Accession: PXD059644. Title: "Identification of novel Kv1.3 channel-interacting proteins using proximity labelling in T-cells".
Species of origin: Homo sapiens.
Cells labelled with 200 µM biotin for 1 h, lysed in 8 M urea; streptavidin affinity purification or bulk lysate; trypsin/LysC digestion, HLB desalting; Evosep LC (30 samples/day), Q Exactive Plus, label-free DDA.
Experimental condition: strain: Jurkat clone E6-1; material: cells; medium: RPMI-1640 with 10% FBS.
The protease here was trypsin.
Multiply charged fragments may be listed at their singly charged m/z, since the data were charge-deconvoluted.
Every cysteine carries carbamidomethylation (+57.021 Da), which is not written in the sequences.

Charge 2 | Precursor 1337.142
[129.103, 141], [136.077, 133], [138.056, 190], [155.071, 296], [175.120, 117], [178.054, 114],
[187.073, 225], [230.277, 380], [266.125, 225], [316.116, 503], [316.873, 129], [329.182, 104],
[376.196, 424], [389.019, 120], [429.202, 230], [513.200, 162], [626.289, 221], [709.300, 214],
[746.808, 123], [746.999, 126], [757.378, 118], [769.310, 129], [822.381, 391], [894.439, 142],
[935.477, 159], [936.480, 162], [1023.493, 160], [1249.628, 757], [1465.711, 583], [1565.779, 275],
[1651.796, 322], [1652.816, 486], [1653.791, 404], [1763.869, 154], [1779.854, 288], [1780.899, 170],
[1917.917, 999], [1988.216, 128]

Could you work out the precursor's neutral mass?
In daltons, 2672.269, from (m/z − 1.00728) × 2.

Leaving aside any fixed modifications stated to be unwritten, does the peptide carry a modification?
The answer is no.

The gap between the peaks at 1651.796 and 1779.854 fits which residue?
Peak-to-peak difference 128.058; matches glutamine (Q), residue mass 128.059.

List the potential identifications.
DAEISQIHQSVTDTNVILSMDNSR (0.99)

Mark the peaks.
y1 = 175.120 | y3 = 376.196 | y6 = 709.300 | y7 = 822.381 | y8 = 935.477 | y11 = 1249.628 | y13 = 1465.711 | y15 = 1651.796 | y16 = 1779.854 | b2 = 187.073 | b3 = 316.116 | b4 = 429.202 | b7 = 757.378 | b8 = 894.439 | b6-H2O = 626.289 | int HQ = 266.125 | int ISQ = 329.182 | y8 isotope = 936.480

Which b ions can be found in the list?
b2, b3, b4, b7 and b8.

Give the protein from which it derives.
Keratin, type II cytoskeletal 2 epidermal (KRT2, P35908), residues 318 to 341.